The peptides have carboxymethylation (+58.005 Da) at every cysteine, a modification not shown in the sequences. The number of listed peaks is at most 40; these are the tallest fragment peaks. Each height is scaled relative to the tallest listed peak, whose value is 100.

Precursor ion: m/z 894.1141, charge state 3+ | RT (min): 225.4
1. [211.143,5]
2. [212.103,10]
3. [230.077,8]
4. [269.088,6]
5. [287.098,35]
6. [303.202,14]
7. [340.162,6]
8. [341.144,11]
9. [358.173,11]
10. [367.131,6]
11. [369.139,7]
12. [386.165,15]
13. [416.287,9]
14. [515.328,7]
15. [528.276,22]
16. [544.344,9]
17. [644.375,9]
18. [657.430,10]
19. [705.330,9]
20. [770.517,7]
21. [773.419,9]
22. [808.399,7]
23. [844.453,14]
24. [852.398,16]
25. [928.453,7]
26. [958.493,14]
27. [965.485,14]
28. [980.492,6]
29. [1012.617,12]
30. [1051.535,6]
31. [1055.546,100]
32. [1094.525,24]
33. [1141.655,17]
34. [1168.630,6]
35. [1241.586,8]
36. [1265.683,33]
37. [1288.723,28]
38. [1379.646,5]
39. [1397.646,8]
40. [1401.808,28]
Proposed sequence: DNHPLQFLEFSSPIPNAEELNIR
Confidence: high, 99%
Close rivals: none found
PTMs: none
Elemental formula: C120H182N32O38
Calculated monoisotopic mass: 2679.3293 Da
Precursor mass error: -3.3 ppm
Bonds covered: 14 of 22
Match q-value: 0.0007
Protein: Dishevelled associated activator of morphosis 2 (DAAM2, A0A2R8MNW4)
Measured neutral mass: 2679.320 Da
Residues the ladder does not order: D1-N2, H3-Q6, L20-R23
Annotated peaks: 1055.546 is y9 | 1265.683 is y11 | 1094.525 is b9 | 528.276 is y9 2+ | 852.398 is b7 | 844.453 is y7 | 958.493 is y8 | 965.485 is b8 | 212.103 is int PN | 705.330 is b6 | 773.419 is y6 | 644.375 is y5 | 1397.646 is b12-H2O | 230.077 is b2 | 1241.586 is b10 | 515.328 is y4 | 1168.630 is y10 | 211.143 is int PL

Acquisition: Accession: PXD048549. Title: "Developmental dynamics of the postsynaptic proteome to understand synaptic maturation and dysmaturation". Species in the dataset: Callithrix jacchus and Mus musculus. Sample details: health: normal; time: adult; extract: postsynaptic density fraction. The digesting enzyme was trypsin. For these measurements the instrument was Q Exactive HF-X and fragmentation was done by HCD.